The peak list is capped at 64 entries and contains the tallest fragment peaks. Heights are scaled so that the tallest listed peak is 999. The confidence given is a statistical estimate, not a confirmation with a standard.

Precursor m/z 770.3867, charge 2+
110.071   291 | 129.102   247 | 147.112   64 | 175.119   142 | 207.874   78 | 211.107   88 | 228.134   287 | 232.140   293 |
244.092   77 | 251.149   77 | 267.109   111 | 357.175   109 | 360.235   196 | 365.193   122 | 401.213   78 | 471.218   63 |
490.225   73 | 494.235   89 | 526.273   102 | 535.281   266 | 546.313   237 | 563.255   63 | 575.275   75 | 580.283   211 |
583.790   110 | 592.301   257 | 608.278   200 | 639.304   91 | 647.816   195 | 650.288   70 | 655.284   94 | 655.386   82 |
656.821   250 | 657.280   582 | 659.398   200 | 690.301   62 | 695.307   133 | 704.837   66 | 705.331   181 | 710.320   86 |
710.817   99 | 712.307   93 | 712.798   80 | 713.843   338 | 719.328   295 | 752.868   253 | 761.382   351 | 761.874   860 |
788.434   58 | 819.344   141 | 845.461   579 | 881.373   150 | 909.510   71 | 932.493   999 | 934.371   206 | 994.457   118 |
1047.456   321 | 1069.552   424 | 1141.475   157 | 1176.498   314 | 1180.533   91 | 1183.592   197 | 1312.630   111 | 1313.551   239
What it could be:
1) LNENHSGELWKGR (prob. 99%)
Calculated monoisotopic mass: 1538.7590 Da
Error: -0.1 ppm
Matched intensity: 65%
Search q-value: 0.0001
From protein: Scaffold protein ILK (ILK, Q13418)
Species: Homo sapiens
Precursor neutral mass: 1538.759 Da
Annotation: 932.49 is y8 | 761.87 is precursor-NH3^2+ | 845.46 is y7 | 1069.55 is y9 | 761.38 is precursor-H2O^2+ | 713.84 is y12^2+ | 232.14 is y2 | 110.07 is Imm-H | 228.13 is b2 | 535.28 is y9^2+ | 592.30 is y10^2+ | 656.82 is y11^2+ | 546.31 is y4 | 580.28 is a5 | 608.28 is b5 | 659.40 is y5 | 1183.59 is y10 | 360.24 is y3 | 647.82 is y11-H2O^2+ | 705.33 is y12-NH3^2+ | 881.37 is b8 | 175.12 is y1 | 695.31 is b6 | 994.46 is b9 | 1312.63 is y11 | 583.79 is y10-NH3^2+ | 357.18 is b3 | 526.27 is y9-H2O^2+ | 1180.53 is b10 | 211.11 is b2-NH3 | 244.09 is int(NE) | 704.84 is y12-H2O^2+ | 471.22 is b4 | 788.43 is y6

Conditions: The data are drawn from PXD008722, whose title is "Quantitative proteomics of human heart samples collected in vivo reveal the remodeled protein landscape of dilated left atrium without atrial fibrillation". The biological material was derived from Homo sapiens. Conditions of this sample: material: right atrium biopsy; clinical group: mitral valve regurgitation; fraction: 8. Protein digestion was performed with trypsin. Which instrument and fragmentation? Q Exactive and HCD.